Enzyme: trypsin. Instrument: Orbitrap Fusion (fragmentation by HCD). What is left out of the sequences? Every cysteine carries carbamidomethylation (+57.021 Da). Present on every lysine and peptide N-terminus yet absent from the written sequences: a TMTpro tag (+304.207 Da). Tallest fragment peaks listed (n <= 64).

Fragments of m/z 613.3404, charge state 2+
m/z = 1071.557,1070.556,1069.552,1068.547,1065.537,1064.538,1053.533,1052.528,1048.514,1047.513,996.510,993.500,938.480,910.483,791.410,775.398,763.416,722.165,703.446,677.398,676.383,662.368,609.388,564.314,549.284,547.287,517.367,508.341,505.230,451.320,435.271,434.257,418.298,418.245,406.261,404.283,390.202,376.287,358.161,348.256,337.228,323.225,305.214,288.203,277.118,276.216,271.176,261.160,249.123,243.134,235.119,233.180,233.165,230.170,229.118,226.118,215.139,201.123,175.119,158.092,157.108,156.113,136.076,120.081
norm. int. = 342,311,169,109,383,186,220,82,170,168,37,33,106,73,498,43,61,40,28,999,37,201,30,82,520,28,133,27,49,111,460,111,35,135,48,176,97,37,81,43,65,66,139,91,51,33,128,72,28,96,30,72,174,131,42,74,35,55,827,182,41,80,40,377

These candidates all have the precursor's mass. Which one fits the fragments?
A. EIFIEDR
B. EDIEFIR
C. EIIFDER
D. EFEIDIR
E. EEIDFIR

EDIEFIR, candidate B. Matching the b and y ions to the spectrum gives 2 for A, 10 for B, 2 for C, 4 for D and 7 for E.

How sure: probable, 85%
Also possible: EDLEFIR, unlikely, 15%
Fragment matches (first sequence): [(175.12, "y1"), (288.20, "y2"), (435.27, "y3"), (564.31, "y4"), (677.40, "y5"), (434.26, "b1"), (549.28, "b2"), (662.37, "b3"), (791.41, "b4"), (938.48, "b5"), (157.11, "y1-H2O"), (158.09, "y1-NH3"), (271.18, "y2-NH3"), (418.25, "y3-NH3"), (547.29, "y4-NH3"), (775.40, "y6-NH3"), (406.26, "a1"), (763.42, "a4"), (910.48, "a5"), (201.12, "DI-CO internal"), (215.14, "IE-CO internal"), (229.12, "DI internal"), (233.17, "FI-CO internal"), (243.13, "IE internal"), (249.12, "EF-CO internal"), (261.16, "FI internal"), (277.12, "EF internal"), (358.16, "DIE internal"), (390.20, "IEF internal"), (505.23, "DIEF internal"), (120.08, "imm. F"), (305.21, "cleaved tag")]